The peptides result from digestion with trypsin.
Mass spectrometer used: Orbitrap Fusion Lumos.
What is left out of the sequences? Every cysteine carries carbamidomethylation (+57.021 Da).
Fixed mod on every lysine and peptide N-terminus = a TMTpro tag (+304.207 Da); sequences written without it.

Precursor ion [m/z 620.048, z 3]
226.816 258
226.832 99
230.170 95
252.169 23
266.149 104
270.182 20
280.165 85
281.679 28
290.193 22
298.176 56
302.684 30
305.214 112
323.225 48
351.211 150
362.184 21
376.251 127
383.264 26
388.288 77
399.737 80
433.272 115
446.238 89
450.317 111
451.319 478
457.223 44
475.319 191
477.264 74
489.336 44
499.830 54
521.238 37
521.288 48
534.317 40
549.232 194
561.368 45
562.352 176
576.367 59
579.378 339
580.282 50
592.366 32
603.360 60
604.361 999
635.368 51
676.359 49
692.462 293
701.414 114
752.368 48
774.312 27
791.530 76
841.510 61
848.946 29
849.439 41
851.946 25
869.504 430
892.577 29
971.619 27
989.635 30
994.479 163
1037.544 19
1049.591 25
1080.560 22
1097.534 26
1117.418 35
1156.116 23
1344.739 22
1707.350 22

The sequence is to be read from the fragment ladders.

Taking the precursor at m/z 620.048 with its charge of 3+, we get a neutral mass of 1857.122 Da.

y series, reading in from the C-terminus, initial value water plus a proton (19.018):
y1 451.319: +432.301 = K(+304.21)
y2 579.378: +128.059 = Q
y3 692.462: +113.084 = L/I
y4 791.530: +99.068 = V
y5 892.577: +101.047 = T
y6 989.635: +97.058 = P
Subtracting the last y ion from MH+: 868.49 = a gap of unknown composition

The b ladder begins at 1.007 (a proton) and is read from the N-terminus:
b1 376.251: +375.244 = A with the terminal +304.21
b2 475.319: +99.068 = V
b3 604.361: +129.042 = E
b4 701.414: +97.053 = P
b6 869.504: +168.090 = tentatively A + P, order unknown

That gives AVEP(168.090 Da)PTVLQK; these steps do not settle the rest. Each L may be isoleucine.

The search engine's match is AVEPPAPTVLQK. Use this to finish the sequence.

Gap 168.090 -> PA (168.090)
Its calculated mass is 1857.122 Da, and the precursor gives 1857.122.

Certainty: very strong
Matched peaks:
* 266.149 = internal PPA
* 280.165 = internal PTV-18
* 281.679 = y(2)-17^2+
* 290.193 = y(2)^2+
* 298.176 = internal PTV
* 305.214 = whole tag
* 376.251 = b(1)
* 451.319 = y(1)
* 475.319 = b(2)
* 561.368 = y(2)-18
* 562.352 = y(2)-17
* 576.367 = a(3)
* 579.378 = y(2)
* 604.361 = b(3)
* 692.462 = y(3)
* 701.414 = b(4)
* 791.530 = y(4)
* 841.510 = a(6)
* 869.504 = b(6)
* 892.577 = y(5)
* 971.619 = y(6)-18
* 989.635 = y(6)
* 1049.591 = b(8)-18